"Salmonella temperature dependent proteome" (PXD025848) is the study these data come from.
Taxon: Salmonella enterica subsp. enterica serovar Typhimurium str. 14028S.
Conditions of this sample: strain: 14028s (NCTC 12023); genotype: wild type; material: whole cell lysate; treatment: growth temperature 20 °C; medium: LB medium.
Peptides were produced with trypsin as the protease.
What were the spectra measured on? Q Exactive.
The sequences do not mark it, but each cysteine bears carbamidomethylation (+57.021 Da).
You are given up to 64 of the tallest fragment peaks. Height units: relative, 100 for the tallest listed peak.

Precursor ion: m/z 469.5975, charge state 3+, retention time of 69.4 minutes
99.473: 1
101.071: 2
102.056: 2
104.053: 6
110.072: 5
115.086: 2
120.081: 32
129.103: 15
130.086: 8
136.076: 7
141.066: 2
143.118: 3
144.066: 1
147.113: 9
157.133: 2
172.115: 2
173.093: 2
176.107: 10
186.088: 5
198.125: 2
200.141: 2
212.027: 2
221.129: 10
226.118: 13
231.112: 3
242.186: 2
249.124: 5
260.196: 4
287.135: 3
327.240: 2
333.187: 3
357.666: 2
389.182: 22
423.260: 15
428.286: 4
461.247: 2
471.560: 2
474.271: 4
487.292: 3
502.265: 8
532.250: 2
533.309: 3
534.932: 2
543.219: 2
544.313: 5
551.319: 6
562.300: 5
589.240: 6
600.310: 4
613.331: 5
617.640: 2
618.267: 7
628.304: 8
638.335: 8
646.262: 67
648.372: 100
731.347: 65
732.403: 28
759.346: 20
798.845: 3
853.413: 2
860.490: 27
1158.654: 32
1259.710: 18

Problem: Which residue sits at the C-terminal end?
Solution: Arginine, symbol R.

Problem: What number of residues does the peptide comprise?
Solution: Its length is 13 residues.

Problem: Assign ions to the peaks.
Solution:
101.071: immonium Q
120.081: immonium F
221.129: a2
231.112: b2-18
249.124: b2
287.135: TAN internal
333.187: y3
461.247: y4
487.292: y9^2+
544.313: y10^2+
562.300: y5
732.403: b7
860.490: y8
1158.654: y11
1259.710: y12

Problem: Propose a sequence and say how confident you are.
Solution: FTANIKGLTQASR (prob. 0.99)
Likely interfering peptide: MDRGEGLPQYIK [z=3] - y1 147.113, y2 260.196, y3 423.260, y4 551.319, b5 589.240, b6 646.262, y5 648.372, b7 759.346